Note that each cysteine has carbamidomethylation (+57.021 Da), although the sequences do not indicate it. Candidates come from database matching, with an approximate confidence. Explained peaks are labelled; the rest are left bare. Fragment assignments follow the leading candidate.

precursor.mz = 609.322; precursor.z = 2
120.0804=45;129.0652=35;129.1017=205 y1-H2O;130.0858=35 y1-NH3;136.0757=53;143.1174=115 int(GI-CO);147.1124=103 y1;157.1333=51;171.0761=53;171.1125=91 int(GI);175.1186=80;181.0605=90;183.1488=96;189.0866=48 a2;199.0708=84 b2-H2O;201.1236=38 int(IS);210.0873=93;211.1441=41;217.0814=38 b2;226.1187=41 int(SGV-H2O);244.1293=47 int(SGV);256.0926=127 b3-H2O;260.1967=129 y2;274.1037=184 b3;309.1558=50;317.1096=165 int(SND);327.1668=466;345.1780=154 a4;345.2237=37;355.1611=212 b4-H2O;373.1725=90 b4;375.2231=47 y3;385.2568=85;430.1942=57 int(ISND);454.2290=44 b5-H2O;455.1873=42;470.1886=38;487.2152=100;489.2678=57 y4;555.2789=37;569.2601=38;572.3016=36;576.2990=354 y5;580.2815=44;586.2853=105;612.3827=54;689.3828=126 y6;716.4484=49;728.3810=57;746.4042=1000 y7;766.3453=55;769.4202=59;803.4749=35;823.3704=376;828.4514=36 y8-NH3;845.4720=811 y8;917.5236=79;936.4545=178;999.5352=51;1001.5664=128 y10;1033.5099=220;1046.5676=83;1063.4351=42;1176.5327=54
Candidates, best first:
1) ESGVVGISNDIK [99%]
Mods: none
Calculated monoisotopic mass: 1216.6299 Da
Share of listed intensity explained: 60%
Bond coverage: 10 of 11
Observed mass: 1216.629 Da
Specificity: one end was not made by the enzyme

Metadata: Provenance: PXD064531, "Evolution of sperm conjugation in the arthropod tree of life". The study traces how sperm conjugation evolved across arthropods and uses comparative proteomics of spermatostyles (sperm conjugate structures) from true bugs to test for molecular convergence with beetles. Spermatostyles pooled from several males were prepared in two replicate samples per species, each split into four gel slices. Sample details: organism: Cuerna striata; material: spermatostyles (pooled from several males); extract: SDS-PAGE gel slice, in-gel tryptic digest; fraction: gel slice 4. Digestion of the proteins employed trypsin. Run on Orbitrap Fusion Lumos.